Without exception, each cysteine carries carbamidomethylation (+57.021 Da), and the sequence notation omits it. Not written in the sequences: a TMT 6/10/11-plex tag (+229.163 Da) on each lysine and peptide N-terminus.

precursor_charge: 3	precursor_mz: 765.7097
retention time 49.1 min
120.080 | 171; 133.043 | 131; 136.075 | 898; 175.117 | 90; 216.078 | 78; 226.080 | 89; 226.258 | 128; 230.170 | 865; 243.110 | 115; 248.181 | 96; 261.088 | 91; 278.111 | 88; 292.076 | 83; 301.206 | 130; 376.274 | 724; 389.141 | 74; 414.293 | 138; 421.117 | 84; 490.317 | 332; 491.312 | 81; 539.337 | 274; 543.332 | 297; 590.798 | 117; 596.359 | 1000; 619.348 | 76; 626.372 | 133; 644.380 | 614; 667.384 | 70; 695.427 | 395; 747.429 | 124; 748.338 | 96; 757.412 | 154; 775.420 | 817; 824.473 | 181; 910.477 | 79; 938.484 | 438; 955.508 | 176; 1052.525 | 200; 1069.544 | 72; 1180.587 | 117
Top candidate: AIETMYNQCMEVGYK - 99%
PTMs: only the fixed ones | Monoisotopic mass: 2294.1151 Da | Error: -3.4 ppm | Backbone bonds with an ion: 14 of 14 | Source protein: Protein-tyrosine sulfotransferase 1 (TPST1, O60507)
Labelled peaks: 133.04 C(cam) immonium, 136.08 Y immonium, 230.17 whole tag, 243.11 internal NQ, 261.09 internal ME, 278.11 internal YN, 292.08 internal CM, 301.21 b1, 376.27 y1, 414.29 b2, 421.12 internal CME, 539.34 y2, 543.33 b3, 596.36 y3, 626.37 b4-18, 644.38 b4, 695.43 y4, 747.43 a5, 757.41 b5-18, 775.42 b5, 824.47 y5, 938.48 b6, 955.51 y6, 1052.53 b7, 1180.59 b8

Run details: The sample originates from Homo sapiens. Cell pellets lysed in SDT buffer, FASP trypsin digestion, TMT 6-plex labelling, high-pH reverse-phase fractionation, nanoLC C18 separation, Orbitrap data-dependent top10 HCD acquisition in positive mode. Sample conditions: strain: SaOS-2; material: osteosarcoma cells; tmt mix: MST4 overexpression and empty vector control, three replicates each. Proteins were proteolysed with trypsin. Setup: Orbitrap Fusion, HCD.